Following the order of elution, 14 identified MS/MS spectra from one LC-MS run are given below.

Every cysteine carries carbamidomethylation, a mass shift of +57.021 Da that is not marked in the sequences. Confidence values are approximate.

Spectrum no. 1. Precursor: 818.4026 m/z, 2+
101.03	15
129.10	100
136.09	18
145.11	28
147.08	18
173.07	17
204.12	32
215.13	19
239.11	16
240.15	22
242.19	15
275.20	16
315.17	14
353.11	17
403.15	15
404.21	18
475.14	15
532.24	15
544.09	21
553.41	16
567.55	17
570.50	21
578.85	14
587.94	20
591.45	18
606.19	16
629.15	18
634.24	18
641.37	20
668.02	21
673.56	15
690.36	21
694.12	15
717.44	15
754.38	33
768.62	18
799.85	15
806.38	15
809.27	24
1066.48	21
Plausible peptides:
1. ELQKANQEQYAEGK (strong, 90%)
Elemental formula: C69H110N20O26
Calculated monoisotopic mass: 1634.7900 Da
Precursor error: +0.4 ppm
Cleavages seen: 4 of 13
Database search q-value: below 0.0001
Protein: Mortality factor 4-like protein 1 (Morf4l1, P60762)
Species: Mus musculus
Fragment ions: 147.08 y1+ +K; 204.12 y2+ +G; 404.21 y4+ +AE; 1066.48 y9+; 129.10 y1-H2O+; 315.17 y3-H2O+; 806.38 y7-H2O+; 353.11 b3-H2O+; 553.41 b5-NH3+; 215.13 a2+; 809.27 prec-H2O++; 136.09 Y immonium

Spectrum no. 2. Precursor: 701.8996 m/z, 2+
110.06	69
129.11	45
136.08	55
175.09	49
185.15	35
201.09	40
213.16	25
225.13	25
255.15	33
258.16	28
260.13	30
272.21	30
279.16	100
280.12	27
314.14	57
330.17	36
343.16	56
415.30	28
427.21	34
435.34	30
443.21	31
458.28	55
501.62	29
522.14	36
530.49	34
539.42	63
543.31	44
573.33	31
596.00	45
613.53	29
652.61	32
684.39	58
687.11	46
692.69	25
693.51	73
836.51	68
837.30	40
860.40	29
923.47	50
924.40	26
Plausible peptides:
1. VLLHSPGRPSSPR (very strong, 99%)
Elemental formula: C61H103N21O17
Calculated monoisotopic mass: 1401.7841 Da
Precursor error: +0.4 ppm
Cleavages seen: 7 of 12
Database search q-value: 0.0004
Protein: PDZ and LIM domain protein 2 (Pdlim2, Q8R1G6)
Species: Mus musculus
Fragment ions: 175.09 y1+ +R; 272.21 y2+ +P; 543.31 y5+ +PSS; 427.21 y8++ +PGR; 539.42 y10++ +HS; 596.00 y11++ +L; 652.61 y12++ +L; 213.16 b2+ +VL; 860.40 b8+; 185.15 a2+; 435.34 a4+; 692.69 prec-H2O++; 110.06 H immonium

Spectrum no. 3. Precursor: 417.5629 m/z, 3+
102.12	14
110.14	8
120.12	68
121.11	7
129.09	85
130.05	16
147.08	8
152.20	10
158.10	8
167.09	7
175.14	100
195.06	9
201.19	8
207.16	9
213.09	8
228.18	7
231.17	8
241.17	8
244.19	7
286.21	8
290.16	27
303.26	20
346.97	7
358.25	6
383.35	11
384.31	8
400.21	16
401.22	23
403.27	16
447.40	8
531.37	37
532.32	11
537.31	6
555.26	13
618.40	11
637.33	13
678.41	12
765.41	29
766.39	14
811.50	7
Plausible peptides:
1. EEVKSFLDRK (very strong, 99%)
Elemental formula: C55H91N15O18
Calculated monoisotopic mass: 1249.6667 Da
Precursor error: +0.2 ppm
Cleavages seen: 6 of 9
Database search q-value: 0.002
Protein: Caldesmon 1 (Cald1, E9QA15)
Species: Mus musculus
Fragment ions: 147.08 y1+ +K; 303.26 y2+ +R; 152.20 y2++; 531.37 y4+ +LD; 678.41 y5+ +F; 765.41 y6+ +S; 383.35 y6++; 447.40 y7++ +K; 358.25 b3+ +EEV; 129.09 y1-H2O+; 286.21 y2-NH3+; 400.21 y3-H2O+; 401.22 y3-NH3+; 241.17 b2-H2O+; 555.26 b5-H2O+; 102.12 a1+; 231.17 a2+; 120.12 F immonium; 532.32 y4+ isotope; 766.39 y6+ isotope

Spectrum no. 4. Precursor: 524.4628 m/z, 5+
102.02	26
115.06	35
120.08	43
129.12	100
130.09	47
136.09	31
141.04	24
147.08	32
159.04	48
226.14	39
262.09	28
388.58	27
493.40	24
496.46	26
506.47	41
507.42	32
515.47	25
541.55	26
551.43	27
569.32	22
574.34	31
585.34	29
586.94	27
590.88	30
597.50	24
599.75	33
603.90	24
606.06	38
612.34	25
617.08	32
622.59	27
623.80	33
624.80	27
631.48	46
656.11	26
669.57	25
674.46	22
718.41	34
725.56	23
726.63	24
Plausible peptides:
1. GGSGSHNWGTVKDELTESPKYIQK (strong, 90%)
Elemental formula: C114H176N32O39
Calculated monoisotopic mass: 2617.2772 Da
Precursor error: +0.1 ppm
Cleavages seen: 4 of 23
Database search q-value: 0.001
Protein: SERPINE1 mRNA-binding protein 1 (Serbp1, Q9CY58)
Species: Mus musculus
Fragment ions: 147.08 y1+ +K; 551.43 y4+ +YIQ; 603.90 y10++; 115.06 b2+ +GG; 129.12 y1-H2O+; 569.32 a7+; 136.09 Y immonium; 159.04 W immonium

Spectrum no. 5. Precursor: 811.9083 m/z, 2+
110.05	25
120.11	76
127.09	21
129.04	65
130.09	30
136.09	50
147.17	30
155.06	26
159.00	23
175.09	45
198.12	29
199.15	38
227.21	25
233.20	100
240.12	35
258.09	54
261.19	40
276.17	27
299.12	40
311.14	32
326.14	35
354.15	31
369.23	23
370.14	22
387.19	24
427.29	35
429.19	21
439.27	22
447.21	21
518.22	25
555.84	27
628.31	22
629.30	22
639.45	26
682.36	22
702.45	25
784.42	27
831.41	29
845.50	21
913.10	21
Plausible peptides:
1. FIADGCKEALLEEK (very strong, 99%)
Elemental formula: C71H115N17O24S
Calculated monoisotopic mass: 1621.8022 Da
Precursor error: -0.1 ppm
Cleavages seen: 7 of 13
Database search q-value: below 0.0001
Protein: BAR/IMD domain-containing adapter protein 2-like 1 (Baiap2l1, Q9DBJ3)
Species: Mus musculus
Fragment ions: 147.17 y1+ +K; 276.17 y2+ +E; 518.22 y4+ +LE; 702.45 y6+ +AL; 831.41 y7+ +E; 261.19 b2+ +FI; 447.21 b4+ +AD; 129.04 y1-H2O+; 387.19 y3-H2O+; 429.19 b4-H2O+; 233.20 a2+

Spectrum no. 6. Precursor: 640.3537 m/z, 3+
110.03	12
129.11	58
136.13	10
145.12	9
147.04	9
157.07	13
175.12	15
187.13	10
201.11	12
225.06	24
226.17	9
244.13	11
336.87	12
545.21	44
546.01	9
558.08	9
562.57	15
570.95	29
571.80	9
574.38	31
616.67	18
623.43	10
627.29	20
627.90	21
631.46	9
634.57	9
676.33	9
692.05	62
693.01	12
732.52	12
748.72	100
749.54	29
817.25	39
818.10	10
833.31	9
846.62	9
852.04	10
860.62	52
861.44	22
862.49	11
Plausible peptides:
1. AKSHLELPLEENLNRR (very strong, 99%)
Elemental formula: C82H139N27O26
Calculated monoisotopic mass: 1918.0385 Da
Precursor error: +0.4 ppm
Cleavages seen: 8 of 15
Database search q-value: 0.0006
Protein: Coiled-coil domain-containing protein 124 (Ccdc124, Q9D8X2)
Species: Mus musculus
Fragment ions: 175.12 y1+ +R; 336.87 y5++; 570.95 y9++; 627.29 y10++ +L; 692.05 y11++ +E; 748.72 y12++ +L; 817.25 y13++ +H; 545.21 y13+++; 860.62 y14++ +S; 574.38 y14+++; 157.07 y1-H2O+; 634.57 prec-H2O+++; 110.03 H immonium

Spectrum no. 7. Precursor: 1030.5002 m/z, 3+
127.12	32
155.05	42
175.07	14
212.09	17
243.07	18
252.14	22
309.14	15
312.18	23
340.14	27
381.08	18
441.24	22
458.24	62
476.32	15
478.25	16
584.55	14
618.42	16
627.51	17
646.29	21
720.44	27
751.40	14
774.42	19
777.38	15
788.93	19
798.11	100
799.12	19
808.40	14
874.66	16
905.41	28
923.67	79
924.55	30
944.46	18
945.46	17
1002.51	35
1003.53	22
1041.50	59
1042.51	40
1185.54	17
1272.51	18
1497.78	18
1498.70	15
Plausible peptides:
1. GGAGPPGPEGGKGPAGPPGPPGASGSPGLQGMPGER (strong, 90%)
Elemental formula: C131H205N41O44S
Calculated monoisotopic mass: 3088.4785 Da
Precursor error: +0.1 ppm
Cleavages seen: 14 of 35
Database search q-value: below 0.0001
Protein: Collagen alpha-1(III) chain (Col3a1, P08121)
Species: Mus musculus
Fragment ions: 175.07 y1+ +R; 458.24 y4+ +PGE; 646.29 y6+ +GM; 774.42 y7+ +Q; 944.46 y9+ +GL; 1041.50 y10+ +P; 1185.54 y12+ +GS; 1272.51 y13+ +S; 1497.78 y16+ +PGA; 798.11 y17++ +P; 923.67 y20++ +PPG; 243.07 b4+; 340.14 b5+ +P; 777.38 b10+; 441.24 y4-NH3+; 476.32 b7-H2O+; 1002.51 b13-NH3+; 312.18 a5+; 1003.53 b13-NH3+ isotope; 1042.51 y10+ isotope; 1498.70 y16+ isotope

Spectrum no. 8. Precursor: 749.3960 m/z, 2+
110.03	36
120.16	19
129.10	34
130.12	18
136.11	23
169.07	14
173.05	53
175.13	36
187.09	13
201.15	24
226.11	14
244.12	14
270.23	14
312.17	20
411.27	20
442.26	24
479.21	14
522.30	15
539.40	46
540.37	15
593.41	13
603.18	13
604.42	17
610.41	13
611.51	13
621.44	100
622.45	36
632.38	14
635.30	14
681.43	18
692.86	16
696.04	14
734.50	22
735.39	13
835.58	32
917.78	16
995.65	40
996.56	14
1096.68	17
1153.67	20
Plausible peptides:
1. SLGSGTCTLPLVHR (very strong, 99%)
Elemental formula: C63H108N20O20S
Calculated monoisotopic mass: 1496.7769 Da
Precursor error: +0.3 ppm
Cleavages seen: 10 of 13
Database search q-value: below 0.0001
Protein: Latent-transforming growth factor beta-binding protein 2 (Ltbp2, O08999)
Species: Mus musculus
Fragment ions: 175.13 y1+ +R; 312.17 y2+ +H; 411.27 y3+ +V; 621.44 y5+ +PL; 734.50 y6+ +L; 835.58 y7+ +T; 995.65 y8+ +C; 1096.68 y9+ +T; 1153.67 y10+ +G; 201.15 b2+ +SL; 604.42 y5-NH3+; 173.05 a2+; 635.30 a7+; 110.03 H immonium; 622.45 y5+ isotope; 735.39 y6+ isotope; 996.56 y8+ isotope

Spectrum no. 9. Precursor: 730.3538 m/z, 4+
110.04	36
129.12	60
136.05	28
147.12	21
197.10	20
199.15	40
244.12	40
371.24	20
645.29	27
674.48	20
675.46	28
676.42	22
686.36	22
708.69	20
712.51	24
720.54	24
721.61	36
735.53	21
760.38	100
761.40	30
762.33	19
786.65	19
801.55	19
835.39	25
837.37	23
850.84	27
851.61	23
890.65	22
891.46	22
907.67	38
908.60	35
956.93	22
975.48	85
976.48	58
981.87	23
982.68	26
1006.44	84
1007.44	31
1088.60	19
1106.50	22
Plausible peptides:
1. RGAESSGDMDVLLTHPNFTSESSKQPK (strong, 90%)
Elemental formula: C122H196N36O45S
Calculated monoisotopic mass: 2917.3876 Da
Precursor error: -0.5 ppm
Cleavages seen: 11 of 26
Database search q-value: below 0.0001
Protein: DNA polymerase beta (Polb, Q8K409)
Species: Mus musculus
Fragment ions: 147.12 y1+ +K; 244.12 y2+ +P; 674.48 y6+; 890.65 y8+ +SE; 675.46 y12++; 850.84 y15++ +LTH; 907.67 y16++ +L; 956.93 y17++ +V; 720.54 y19+++ +MD; 645.29 b7+; 760.38 b8+ +D; 891.46 b9+ +M; 1006.44 b10+ +D; 197.10 b2-NH3+; 1088.60 b11-NH3+; 129.12 a1+ or y1-H2O+; 110.04 H immonium; 761.40 b8+ isotope; 1007.44 b10+ isotope

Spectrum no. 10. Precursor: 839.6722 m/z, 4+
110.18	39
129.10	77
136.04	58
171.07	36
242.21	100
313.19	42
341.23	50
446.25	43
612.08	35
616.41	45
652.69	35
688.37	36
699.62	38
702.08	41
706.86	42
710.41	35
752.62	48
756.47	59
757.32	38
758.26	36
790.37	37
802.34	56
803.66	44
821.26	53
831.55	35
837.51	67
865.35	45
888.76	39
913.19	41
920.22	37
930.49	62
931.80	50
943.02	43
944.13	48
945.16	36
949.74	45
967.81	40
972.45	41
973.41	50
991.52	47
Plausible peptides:
1. AGLVVAPGHQGPQYPAGDEPLEEIKNQNPSSR (strong, 90%)
Elemental formula: C145H227N43O49
Calculated monoisotopic mass: 3354.6593 Da
Precursor error: +0.1 ppm
Cleavages seen: 6 of 31
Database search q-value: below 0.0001
Protein: Nitric oxide-associated protein 1 (Noa1, Q9JJG9)
Species: Mus musculus
Fragment ions: 446.25 y4+; 688.37 y6+ +QN; 802.34 y7+ +N; 129.10 b2+ +AG; 242.21 b3+ +L; 341.23 b4+ +V; 930.49 y8+ or b10+; 110.18 H immonium; 136.04 Y immonium

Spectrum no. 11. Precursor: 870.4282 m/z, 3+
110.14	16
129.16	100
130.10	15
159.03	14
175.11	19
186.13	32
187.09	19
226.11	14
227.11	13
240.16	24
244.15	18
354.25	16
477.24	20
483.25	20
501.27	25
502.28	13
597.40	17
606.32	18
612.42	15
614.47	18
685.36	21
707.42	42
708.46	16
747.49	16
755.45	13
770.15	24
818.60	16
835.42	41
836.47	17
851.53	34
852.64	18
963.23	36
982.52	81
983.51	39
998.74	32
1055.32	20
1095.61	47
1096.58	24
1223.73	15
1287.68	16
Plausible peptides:
1. ADGKELAGTLDGEEKLFQTESSQR (very strong, 99%)
Elemental formula: C109H177N31O43
Calculated monoisotopic mass: 2608.2617 Da
Precursor error: +0.4 ppm
Cleavages seen: 13 of 23
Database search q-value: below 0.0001
Protein: Pre-B-cell leukemia transcription factor-interacting protein 1 (Pbxip1, Q3TVI8)
Species: Mus musculus
Fragment ions: 175.11 y1+ +R; 477.24 y4+ +SSQ; 606.32 y5+ +E; 707.42 y6+ +T; 835.42 y7+ +Q; 982.52 y8+ +F; 1095.61 y9+ +L; 1223.73 y10+ +K; 612.42 y10++; 770.15 y13++ +GEE; 963.23 y17++; 998.74 y18++ +A; 1055.32 y19++ +L; 244.15 b3+ +ADG; 501.27 b5+ +KE; 614.47 b6+ +L; 685.36 b7+ +A; 818.60 y14-H2O++; 226.11 b3-H2O+; 483.25 b5-H2O+; 597.40 b6-NH3+; 159.03 a2+; 354.25 b4-H2O+ or y6++; 708.46 y6+ isotope; 836.47 y7+ isotope; 983.51 y8+ isotope; 1096.58 y9+ isotope

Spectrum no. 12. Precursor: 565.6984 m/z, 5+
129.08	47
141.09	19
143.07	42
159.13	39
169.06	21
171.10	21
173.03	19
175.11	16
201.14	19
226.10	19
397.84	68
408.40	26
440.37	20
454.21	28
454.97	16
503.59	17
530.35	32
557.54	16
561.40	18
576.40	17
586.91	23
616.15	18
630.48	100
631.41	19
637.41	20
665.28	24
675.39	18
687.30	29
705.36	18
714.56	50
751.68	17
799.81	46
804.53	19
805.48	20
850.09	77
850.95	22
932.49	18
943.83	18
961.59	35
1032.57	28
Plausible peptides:
1. AVATLQGEGLSVTGIVCHVGKAEDREK (strong, 90%)
Elemental formula: C119H202N36O41S
Calculated monoisotopic mass: 2823.4549 Da
Precursor error: +0.3 ppm
Cleavages seen: 5 of 26
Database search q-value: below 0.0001
Protein: Dehydrogenase/reductase SDR family member 4 (Dhrs4, Q99LB2)
Species: Mus musculus
Fragment ions: 932.49 y8+; 714.56 y12++; 799.81 y14++ +GI; 850.09 y15++ +T; 171.10 b2+ +AV; 129.08 y1-H2O+; 143.07 a2+

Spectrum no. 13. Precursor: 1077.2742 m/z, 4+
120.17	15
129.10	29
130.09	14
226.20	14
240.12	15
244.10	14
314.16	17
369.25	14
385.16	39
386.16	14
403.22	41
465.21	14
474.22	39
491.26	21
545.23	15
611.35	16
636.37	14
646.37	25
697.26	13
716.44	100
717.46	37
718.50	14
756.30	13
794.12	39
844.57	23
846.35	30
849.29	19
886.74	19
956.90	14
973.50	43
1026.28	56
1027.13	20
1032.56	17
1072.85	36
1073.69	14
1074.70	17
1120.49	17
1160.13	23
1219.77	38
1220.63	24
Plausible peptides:
1. KDSEWSLGESPAGGEEQDKQNANSQLSTLFVEKPQTGSVK (strong, 90%)
Elemental formula: C183H289N51O69
Calculated monoisotopic mass: 4305.0673 Da
Precursor error: +0.1 ppm
Cleavages seen: 11 of 39
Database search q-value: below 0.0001
Protein: MyBP-C slow (Mybpc1, G0YZM8)
Species: Mus musculus
Fragment ions: 491.26 y5+; 716.44 y7+ +PQ; 844.57 y8+ +K; 973.50 y9+ +E; 1219.77 y11+ +FV; 1074.70 y20++; 244.10 b2+ +KD; 646.37 b5+ +SEW; 846.35 b7+ +SL; 1032.56 b9+ +GE; 849.29 b24+++; 129.10 y1-H2O+; 226.20 b2-H2O+; 314.16 b3-NH3+; 120.17 F immonium; 717.46 y7+ isotope; 1220.63 y11+ isotope

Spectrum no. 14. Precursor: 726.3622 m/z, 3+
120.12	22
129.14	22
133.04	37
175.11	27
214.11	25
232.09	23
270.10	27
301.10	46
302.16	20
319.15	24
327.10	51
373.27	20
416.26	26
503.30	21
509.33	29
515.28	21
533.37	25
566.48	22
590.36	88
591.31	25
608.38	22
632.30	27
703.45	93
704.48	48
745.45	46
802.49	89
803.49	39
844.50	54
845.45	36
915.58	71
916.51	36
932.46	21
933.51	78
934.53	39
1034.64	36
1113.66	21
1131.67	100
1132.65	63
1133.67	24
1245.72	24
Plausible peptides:
1. ASCVSDVNVNPTMVISNTLR (very strong, 99%)
Elemental formula: C89H153N27O32S2
Calculated monoisotopic mass: 2176.0616 Da
Precursor error: +1.4 ppm
Cleavages seen: 10 of 19
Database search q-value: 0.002
Fragment ions: 175.11 y1+ +R; 503.30 y4+ +NTL; 590.36 y5+ +S; 703.45 y6+ +I; 802.49 y7+ +V; 933.51 y8+ +M; 1034.64 y9+ +T; 1131.67 y10+ +P; 566.48 y10++; 1245.72 y11+ +N; 319.15 b3+ +ASC; 932.46 b9+; 915.58 y8-H2O+; 1113.66 y10-H2O+; 301.10 b3-H2O+; 591.31 y5+ isotope; 704.48 y6+ isotope; 803.49 y7+ isotope; 916.51 y8-H2O+ isotope; 934.53 y8+ isotope; 1132.65 y10+ isotope

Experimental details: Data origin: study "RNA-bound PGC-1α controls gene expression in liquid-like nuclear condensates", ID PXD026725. Organism: Mus musculus. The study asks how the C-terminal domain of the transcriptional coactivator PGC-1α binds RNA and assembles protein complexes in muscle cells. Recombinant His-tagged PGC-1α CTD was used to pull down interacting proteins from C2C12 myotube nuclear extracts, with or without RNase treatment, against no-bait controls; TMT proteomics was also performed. Protease used: trypsin. Expect fragment mass errors of up to 0.5 m/z.